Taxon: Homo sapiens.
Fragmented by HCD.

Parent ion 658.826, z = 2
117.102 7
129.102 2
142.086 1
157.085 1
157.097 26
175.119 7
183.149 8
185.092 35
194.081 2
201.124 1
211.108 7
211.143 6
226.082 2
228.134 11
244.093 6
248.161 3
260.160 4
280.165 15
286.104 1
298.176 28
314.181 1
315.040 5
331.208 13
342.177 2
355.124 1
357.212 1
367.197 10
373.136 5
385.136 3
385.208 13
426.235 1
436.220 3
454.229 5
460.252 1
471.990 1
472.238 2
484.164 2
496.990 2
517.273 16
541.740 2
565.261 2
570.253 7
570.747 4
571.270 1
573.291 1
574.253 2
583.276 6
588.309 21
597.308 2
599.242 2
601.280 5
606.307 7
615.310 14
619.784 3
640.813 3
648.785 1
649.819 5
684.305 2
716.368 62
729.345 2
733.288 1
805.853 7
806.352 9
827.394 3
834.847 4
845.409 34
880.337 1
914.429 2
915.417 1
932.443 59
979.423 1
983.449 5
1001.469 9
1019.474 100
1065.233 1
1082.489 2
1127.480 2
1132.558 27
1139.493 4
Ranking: {"SPLSSEGAAGEGVR": 0.99}
PTMs: none
Matched intensity: 81%
Bond coverage: 11 of 13
Residues whose order the peaks leave open: G7-A8, G12-V13
Ion assignments:
1019.474: y11
716.368: y8
932.443: y10
185.092: b2
845.409: y9
298.176: b3
1132.558: y12
157.097: a2
588.309: y6
517.273: y5
280.165: b3-H2O
615.310: y13 2+
385.208: b4
331.208: y3
367.197: b4-H2O
1001.469: y11-H2O
183.149: internal PL-CO
606.307: y13-H2O 2+
175.119: y1
583.276: b6-H2O
244.093: internal GEG
211.143: internal PL
649.819: precursor-H2O 2+
454.229: b5-H2O
601.280: b6
827.394: y9-H2O
226.082: internal GEG-H2O
914.429: y10-H2O
729.345: b8
472.238: b5
460.252: y4
573.291: a6
357.212: a4
915.417: y10-NH3
314.181: y3-NH3
571.270: internal PLSSEG
201.124: internal LS